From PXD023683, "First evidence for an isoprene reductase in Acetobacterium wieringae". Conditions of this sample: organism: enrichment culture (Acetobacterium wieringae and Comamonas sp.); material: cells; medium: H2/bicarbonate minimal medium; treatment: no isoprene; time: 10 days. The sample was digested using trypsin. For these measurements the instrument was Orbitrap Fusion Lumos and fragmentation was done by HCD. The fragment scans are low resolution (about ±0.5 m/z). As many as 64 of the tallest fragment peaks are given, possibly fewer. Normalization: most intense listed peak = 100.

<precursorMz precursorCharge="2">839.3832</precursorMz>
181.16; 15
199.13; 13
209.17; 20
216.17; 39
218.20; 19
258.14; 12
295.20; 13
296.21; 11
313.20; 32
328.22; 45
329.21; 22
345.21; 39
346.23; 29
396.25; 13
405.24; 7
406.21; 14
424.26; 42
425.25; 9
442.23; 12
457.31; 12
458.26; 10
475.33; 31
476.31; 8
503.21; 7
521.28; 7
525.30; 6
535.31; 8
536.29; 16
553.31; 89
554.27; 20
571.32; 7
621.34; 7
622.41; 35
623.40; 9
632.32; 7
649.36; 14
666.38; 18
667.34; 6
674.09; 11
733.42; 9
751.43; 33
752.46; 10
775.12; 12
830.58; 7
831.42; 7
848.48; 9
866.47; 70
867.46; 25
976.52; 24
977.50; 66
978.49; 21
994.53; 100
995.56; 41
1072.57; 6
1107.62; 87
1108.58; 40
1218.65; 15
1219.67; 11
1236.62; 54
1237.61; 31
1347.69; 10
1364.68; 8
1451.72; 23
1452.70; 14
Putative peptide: EPSQEIQDEFEQAK 99%
Theoretical neutral mass: 1676.7530 Da; Error: -0.7 ppm; Bonds covered: 12 of 13; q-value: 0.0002; Neutral mass: 1676.752 Da; Order not fixed by the main ion series: A13-K14
What each peak is:
199.13 a2
209.17 b2-18
218.20 y2
328.22 y3-18
346.23 y3
424.26 b4-18
442.23 b4
457.31 y4-18
475.33 y4
476.31 y4 13C
553.31 b5-18
571.32 b5
622.41 y5
623.40 y5 13C
666.38 b6-18
674.09 y11-18^2+
733.42 y6-18
751.43 y6
752.46 y6 13C
775.12 y13^2+
830.58 precursor-18^2+
848.48 y7-18
866.47 y7
867.46 y7 13C
976.52 y8-18
977.50 y8-17
978.49 y8-17 13C
994.53 y8
995.56 y8 13C
1107.62 y9
1108.58 y9 13C
1218.65 y10-18
1219.67 y10-18 13C
1236.62 y10
1237.61 y10 13C
1347.69 y11-17
1364.68 y11
1451.72 y12
1452.70 y12 13C